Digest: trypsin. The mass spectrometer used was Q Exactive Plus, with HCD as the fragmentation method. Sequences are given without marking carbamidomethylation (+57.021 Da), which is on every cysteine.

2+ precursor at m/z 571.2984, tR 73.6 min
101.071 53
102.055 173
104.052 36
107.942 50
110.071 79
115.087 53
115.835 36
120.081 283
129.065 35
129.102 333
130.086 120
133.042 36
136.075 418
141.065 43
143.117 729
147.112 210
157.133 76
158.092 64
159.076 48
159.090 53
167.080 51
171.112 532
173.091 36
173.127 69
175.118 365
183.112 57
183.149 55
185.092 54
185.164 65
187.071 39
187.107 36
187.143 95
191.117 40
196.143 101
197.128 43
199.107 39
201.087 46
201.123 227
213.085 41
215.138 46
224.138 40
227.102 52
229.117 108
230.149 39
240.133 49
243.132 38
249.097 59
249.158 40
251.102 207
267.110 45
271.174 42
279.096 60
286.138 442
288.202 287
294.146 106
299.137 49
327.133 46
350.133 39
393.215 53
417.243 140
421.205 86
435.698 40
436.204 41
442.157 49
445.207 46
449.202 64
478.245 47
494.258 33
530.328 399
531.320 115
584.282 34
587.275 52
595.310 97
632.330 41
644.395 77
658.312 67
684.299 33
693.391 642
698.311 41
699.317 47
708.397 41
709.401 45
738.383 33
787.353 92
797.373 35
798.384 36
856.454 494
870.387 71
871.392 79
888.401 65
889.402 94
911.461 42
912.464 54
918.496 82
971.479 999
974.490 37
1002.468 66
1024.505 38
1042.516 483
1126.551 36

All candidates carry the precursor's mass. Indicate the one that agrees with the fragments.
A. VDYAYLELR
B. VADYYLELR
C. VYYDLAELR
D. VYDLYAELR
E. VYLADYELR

B, sequence VADYYLELR.

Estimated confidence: 99%
Assignments:
175.118 y1
288.202 y2
417.243 y3
530.328 y4
693.391 y5
856.454 y6
971.479 y7
1042.516 y8
171.112 b2
286.138 b3
449.202 b4
158.092 y1-17
271.174 y2-17
1024.505 y8-18
143.117 a2
421.205 a4
159.076 internal AD-28
187.071 internal AD
215.138 internal LE-28
243.132 internal LE
251.102 internal DY-28
279.096 internal DY
299.137 internal YY-28
327.133 internal YY
350.133 internal ADY
442.157 internal DYY
102.055 imm(E)
136.075 imm(Y)
Likely also present: ERDVSAETLLTTVM[+15.9949]K/3 at m/z 570.30, with y1 147.112, y2 294.146, y3 393.215, y4 494.258, b5 587.275, y5 595.310, b6 658.312, y6 708.397, b7 787.353, b8 888.401